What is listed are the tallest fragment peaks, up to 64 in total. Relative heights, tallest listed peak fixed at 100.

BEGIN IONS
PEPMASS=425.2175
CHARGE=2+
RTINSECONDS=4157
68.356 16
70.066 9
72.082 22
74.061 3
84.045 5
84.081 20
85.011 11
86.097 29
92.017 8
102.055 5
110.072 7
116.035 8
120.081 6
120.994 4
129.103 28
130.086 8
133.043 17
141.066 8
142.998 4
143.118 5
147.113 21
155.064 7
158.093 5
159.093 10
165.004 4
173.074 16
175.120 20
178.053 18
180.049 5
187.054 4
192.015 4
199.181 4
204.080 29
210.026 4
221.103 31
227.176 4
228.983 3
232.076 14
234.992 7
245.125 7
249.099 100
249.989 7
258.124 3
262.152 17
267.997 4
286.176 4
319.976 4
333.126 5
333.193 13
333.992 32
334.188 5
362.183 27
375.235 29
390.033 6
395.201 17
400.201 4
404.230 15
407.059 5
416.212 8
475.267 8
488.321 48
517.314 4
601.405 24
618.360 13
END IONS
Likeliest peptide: C[Carbamidomethyl]ATLAWK, very high, 99%
Modifications: carbamidomethylation on C1; Formula: C38H60N10O10S; Share of listed intensity explained: 29%; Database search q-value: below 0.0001; Observed mass: 848.420 Da; Stretches of unproven order: C1-A2
Explained peaks:
a2+ 204.080
Imm-L/I 86.097
y1-H2O+ 129.103
y1+ 147.113
Imm-K-NH3 84.081
a1+ 133.043
y3+ 404.230
b2+ 232.076
y2+ 333.193
y5+ 618.360
Imm-W 159.093
precursor-H2O++ 416.212
y1-NH3+ 130.086
b3+ 333.126
int ATL 286.176
y4+ 517.314
Imm-T 74.061

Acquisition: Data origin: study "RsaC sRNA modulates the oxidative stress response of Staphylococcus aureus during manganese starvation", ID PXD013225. This one is from Staphylococcus aureus. Sample conditions: material: cytoplasmic proteins; method: label-free nanoLC-MS/MS. The proteins were cleaved with trypsin.